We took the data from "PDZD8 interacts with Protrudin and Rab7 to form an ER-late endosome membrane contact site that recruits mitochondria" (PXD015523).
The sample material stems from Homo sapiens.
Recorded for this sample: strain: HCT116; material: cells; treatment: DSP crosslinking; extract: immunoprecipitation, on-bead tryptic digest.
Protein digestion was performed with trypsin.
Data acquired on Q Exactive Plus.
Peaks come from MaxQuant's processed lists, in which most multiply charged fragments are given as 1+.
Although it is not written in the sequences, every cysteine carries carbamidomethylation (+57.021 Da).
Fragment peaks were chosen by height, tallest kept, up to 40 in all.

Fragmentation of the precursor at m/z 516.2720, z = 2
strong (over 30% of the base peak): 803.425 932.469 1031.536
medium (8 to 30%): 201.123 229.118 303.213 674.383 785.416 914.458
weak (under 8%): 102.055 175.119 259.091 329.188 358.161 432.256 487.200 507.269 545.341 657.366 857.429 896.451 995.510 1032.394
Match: VEEELEKR
Estimated confidence: near certain
Modified residues: none | Precursor error: -0.0 ppm | Backbone bonds with an ion: 7 of 7 | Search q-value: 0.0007 | Source protein: Arginine and glutamate-rich protein 1 (ARGLU1, Q9NWB6) | Species: Homo sapiens
Assignments: y1 at 175.119, y2 at 303.213, y3 at 432.256, y4 at 545.341, y5 at 674.383, y6 at 803.425, y7 at 932.469, b2 at 229.118, b3 at 358.161, b4 at 487.200, b7 at 857.429, y6-H2O at 785.416, y7-H2O at 914.458, a2 at 201.123, precursor-H2O++ at 507.269, precursor at 1031.536, int EE at 259.091, immonium E at 102.055